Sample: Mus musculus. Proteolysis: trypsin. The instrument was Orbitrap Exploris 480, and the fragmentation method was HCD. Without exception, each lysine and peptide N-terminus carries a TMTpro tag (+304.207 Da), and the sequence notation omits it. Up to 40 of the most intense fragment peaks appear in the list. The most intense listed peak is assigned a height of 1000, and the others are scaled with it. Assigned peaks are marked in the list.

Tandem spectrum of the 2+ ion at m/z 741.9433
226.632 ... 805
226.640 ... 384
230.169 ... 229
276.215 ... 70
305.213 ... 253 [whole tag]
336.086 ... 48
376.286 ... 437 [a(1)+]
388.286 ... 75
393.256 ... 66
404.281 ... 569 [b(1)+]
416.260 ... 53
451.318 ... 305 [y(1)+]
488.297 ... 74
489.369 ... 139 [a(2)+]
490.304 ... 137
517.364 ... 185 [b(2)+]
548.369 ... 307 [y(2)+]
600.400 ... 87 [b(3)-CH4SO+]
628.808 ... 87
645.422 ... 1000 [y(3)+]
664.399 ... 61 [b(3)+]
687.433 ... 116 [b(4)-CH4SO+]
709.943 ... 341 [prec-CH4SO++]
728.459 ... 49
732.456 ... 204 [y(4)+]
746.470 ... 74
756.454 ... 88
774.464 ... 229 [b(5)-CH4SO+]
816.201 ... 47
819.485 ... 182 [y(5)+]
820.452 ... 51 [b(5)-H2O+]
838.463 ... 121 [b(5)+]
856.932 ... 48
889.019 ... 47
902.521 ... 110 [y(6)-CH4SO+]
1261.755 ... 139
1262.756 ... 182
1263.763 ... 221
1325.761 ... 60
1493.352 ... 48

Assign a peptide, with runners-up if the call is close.
VLM[+15.9949]SSPPK (high)